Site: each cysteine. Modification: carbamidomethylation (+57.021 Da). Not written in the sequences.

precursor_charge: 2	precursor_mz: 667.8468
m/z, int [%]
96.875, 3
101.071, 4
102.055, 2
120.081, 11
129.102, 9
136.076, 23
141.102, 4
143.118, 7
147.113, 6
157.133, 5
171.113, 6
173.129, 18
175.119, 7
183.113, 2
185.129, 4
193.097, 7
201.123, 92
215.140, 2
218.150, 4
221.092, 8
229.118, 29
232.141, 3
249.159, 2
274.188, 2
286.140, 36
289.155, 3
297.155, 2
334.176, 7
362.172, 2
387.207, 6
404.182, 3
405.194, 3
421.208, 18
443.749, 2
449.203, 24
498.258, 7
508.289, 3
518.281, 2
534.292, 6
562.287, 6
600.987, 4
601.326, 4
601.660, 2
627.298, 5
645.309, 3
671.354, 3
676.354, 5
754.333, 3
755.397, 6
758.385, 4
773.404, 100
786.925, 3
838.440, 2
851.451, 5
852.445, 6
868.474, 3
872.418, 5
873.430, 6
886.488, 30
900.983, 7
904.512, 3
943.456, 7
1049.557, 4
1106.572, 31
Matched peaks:
imm(E)	102.055
y1-18	129.102
imm(Y)	136.076
IG-28 internal	143.118
y1	147.113
IG internal	171.113
GY-28 internal	193.097
a2	201.123
TL internal	215.140
GY internal	221.092
b2	229.118
b3	286.140
IGY internal	334.176
y7^2	387.207
y3	405.194
a4	421.208
y8^2	443.749
b4	449.203
PGTLE internal	498.258
y4	518.281
a5	534.292
b5	562.287
PGTLEE internal	627.298
y6	676.354
y7-18	755.397
y7	773.404
y8-18	868.474
y8	886.488
y9	1049.557
y10	1106.572
Proposed peptide: DIGYLPGTLEEK - high, 99%
PTMs: none
Formula: C60H95N13O21
Precursor error: +1.9 ppm
Matched intensity: 76%
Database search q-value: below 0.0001

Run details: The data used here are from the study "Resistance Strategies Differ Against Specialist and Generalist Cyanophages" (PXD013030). Experimental condition: organism: Synechococcus; treatment: cyanophage infection. Protein digestion was performed with trypsin. Data were collected with HCD fragmentation on Q Exactive.